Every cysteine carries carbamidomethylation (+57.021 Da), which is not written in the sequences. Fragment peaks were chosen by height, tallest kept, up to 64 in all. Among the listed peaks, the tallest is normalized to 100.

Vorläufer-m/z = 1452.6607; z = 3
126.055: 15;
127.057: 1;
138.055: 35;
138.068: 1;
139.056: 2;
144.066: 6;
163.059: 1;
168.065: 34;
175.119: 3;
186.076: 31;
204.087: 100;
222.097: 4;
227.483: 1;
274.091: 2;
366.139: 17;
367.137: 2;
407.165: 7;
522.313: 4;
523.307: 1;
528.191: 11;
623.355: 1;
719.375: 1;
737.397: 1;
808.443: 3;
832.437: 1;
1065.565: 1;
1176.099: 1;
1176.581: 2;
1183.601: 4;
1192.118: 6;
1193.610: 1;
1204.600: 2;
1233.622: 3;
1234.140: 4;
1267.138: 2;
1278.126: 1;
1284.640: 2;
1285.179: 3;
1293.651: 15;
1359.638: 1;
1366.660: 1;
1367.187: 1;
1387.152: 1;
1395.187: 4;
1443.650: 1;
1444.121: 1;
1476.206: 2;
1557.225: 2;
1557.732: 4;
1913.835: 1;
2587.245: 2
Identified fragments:
  138.055 oxonium HexNAc fragment
  139.056 oxonium HexNAc fragment iso1
  144.066 oxonium HexNAc fragment
  168.065 oxonium HexNAc-2H2O
  175.119 y1
  186.076 oxonium HexNAc-H2O
  204.087 oxonium HexNAc
  366.139 oxonium HexHexNAc
  522.313 y4
  528.191 oxonium Hex2HexNAc
  623.355 y5
  719.375 b7
  737.397 y6
  808.443 y7
  1065.565 y10
  1192.118 Y0²⁺
  1204.600 b12
  1293.651 Y1²⁺
  1395.187 Y2²⁺
  1476.206 Y3²⁺
  1557.225 Y4²⁺
  1557.732 Y4²⁺ iso1
Shortlist:
- LGLSFNSISAVDNGSLANTPHLR with an N-glycan of about 1972 Da, composition not settled, taking the precursor as the M+1 isotope peak (confidence 0.90)
Precursor neutral mass: 4354.960 Da

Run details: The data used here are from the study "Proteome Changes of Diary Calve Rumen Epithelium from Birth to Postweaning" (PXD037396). Species of origin: Bos taurus. The sample: strain: Holstein; material: rumen epithelium. Protease for the digest: trypsin. Fragment spectra were generated by HCD and measured on Q Exactive HF.